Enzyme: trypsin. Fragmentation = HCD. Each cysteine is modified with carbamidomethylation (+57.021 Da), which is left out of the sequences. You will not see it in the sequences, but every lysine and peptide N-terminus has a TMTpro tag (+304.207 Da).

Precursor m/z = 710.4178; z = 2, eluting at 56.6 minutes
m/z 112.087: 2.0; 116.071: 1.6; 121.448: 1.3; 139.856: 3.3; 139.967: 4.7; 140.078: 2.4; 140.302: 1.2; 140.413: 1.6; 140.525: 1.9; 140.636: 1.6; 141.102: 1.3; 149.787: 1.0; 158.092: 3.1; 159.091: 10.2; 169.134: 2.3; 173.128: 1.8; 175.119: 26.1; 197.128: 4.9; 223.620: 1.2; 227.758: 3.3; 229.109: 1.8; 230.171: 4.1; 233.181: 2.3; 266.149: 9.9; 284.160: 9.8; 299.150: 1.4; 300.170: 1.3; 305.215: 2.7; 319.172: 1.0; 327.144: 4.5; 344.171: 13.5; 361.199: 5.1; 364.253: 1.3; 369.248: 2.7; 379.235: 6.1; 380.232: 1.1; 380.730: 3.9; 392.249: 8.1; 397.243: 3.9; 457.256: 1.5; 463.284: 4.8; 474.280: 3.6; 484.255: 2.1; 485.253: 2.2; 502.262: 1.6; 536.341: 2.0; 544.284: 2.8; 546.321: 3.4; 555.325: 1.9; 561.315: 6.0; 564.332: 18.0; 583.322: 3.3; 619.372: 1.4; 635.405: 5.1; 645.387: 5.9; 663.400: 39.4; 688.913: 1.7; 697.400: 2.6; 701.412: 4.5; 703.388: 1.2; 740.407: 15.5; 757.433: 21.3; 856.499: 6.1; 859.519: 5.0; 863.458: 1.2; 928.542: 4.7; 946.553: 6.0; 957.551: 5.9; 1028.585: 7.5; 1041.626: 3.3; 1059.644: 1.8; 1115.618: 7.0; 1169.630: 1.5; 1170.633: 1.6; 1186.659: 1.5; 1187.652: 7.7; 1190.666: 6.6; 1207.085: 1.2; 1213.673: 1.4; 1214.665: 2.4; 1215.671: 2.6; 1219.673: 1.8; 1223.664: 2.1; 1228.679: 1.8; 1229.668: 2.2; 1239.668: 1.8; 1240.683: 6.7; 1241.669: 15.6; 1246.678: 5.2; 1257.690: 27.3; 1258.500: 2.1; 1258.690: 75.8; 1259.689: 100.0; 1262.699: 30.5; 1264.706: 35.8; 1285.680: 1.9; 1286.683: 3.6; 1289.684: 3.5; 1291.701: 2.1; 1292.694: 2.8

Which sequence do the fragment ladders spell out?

The precursor has m/z 710.4178 and charge 2+, which gives a neutral mass of 1418.821 Da.

y series from the C-terminal end, starting value H2O + H+ (19.018):
y1 175.119: +156.101 = R
y2 361.199: +186.080 = W
y3 474.280: +113.081 = L/I
y4 561.315: +87.035 = S
y6 757.433: +196.118 = a gap that fits P + V (order open)
y7 856.499: +99.066 = V
y8 957.551: +101.052 = T
y9 1028.585: +71.034 = A
Gap from the last y ion to MH+: 391.24 = S with the terminal +304.21

Series: b; read from: N-terminus; start: a proton (1.007):
b1 392.249: +391.242 = S with the terminal +304.21
b2 463.284: +71.035 = A
b3 564.332: +101.048 = T
b4 663.400: +99.068 = V
b6 859.519: +196.119 = a gap that fits P + V (order open)
b7 946.553: +87.034 = S
b8 1059.644: +113.091 = L/I
End of the b ladder to MH+ - H2O: 342.17 = a gap that fits R + W (order open)

These singly charged ions give only part of the sequence: SATV[196.119 Da]SLWR. Each L may be isoleucine.

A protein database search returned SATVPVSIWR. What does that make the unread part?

196.119: PV, 196.121 by calculation
Peptide mass: 1418.821 Da (calculated).

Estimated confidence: very strong
Fragment matches:
- b4, 663.400
- y1, 175.119
- y6, 757.433
- b3, 564.332
- y6-NH3, 740.407
- y2-NH3, 344.171
- imm. W, 159.091
- internal-PVS-H2O, 266.149
- internal-PVS, 284.160
- b1, 392.249
- y9, 1028.585
- y7, 856.499
- b7, 946.553
- y4, 561.315
- b4-H2O, 645.387
- y8, 957.551
- a4, 635.405
- y2, 361.199
- b6, 859.519
- b2, 463.284
- b7-H2O, 928.542
- precursor-H2O 2+, 701.412
- internal-TVPV, 397.243
- y3, 474.280
- b3-H2O, 546.321
- b8-H2O, 1041.626
- internal-PVSIW, 583.322
- y1-NH3, 158.092
- y4-NH3, 544.284
- cleaved tag, 305.215
- imm. R-NH3, 112.087
- a3, 536.341
- b8, 1059.644
- y3-NH3, 457.256
- a1, 364.253